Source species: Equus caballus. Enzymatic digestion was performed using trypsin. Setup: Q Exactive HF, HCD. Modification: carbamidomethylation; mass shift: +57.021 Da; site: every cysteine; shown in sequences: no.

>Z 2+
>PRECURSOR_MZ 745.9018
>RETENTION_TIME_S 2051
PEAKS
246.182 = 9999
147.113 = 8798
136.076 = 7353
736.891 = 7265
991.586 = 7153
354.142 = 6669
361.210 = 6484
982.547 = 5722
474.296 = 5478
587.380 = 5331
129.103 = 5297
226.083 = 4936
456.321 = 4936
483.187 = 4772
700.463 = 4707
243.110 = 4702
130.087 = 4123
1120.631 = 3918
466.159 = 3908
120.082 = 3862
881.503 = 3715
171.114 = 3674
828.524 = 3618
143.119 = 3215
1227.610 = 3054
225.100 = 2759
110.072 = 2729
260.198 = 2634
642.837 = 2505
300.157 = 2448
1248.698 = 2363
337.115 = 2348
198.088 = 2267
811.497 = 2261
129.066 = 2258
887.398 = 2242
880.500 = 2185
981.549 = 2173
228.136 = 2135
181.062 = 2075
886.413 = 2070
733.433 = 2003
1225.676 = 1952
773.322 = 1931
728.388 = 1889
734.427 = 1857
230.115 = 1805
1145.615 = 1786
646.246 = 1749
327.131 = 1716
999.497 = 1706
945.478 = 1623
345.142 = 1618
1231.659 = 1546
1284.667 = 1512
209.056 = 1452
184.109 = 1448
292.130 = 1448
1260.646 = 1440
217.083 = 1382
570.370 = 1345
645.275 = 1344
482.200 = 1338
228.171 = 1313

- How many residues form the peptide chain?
  12 residues long.

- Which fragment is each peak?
  147.11 is y1, 246.18 is y2, 361.21 is y3, 474.30 is y4, 587.38 is y5, 700.46 is y6, 828.52 is y7, 991.59 is y8, 1120.63 is y9, 1248.70 is y10, 243.11 is b2, 129.10 is y1-H2O, 130.09 is y1-NH3, 228.17 is y2-H2O, 811.50 is y7-NH3, 1231.66 is y10-NH3, 225.10 is b2-H2O, 226.08 is b2-NH3, 354.14 is b3-NH3, 482.20 is b4-H2O, 483.19 is b4-NH3, 646.25 is b5-NH3, 773.32 is b6-H2O, 886.41 is b7-H2O, 887.40 is b7-NH3, 999.50 is b8-H2O, 1227.61 is b10-H2O, 736.89 is precursor-H2O²⁺, 292.13 is int. YQ, 136.08 is imm. Y

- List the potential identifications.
  QNQEYQLLLDVK - 99%

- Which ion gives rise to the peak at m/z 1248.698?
  m/z 1248.698 is due to y10, that is, the last 10 residues (QEYQLLLDVK), charge 1+.